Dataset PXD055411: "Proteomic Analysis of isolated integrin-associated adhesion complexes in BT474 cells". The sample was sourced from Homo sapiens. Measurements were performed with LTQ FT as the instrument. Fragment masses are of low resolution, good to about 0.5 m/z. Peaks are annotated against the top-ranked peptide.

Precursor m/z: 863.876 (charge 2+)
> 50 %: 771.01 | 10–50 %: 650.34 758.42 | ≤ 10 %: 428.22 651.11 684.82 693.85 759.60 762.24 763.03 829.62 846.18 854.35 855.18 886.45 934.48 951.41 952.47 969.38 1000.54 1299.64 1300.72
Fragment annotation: none
Likeliest peptide: unidentified
Neutral mass: 1725.737 Da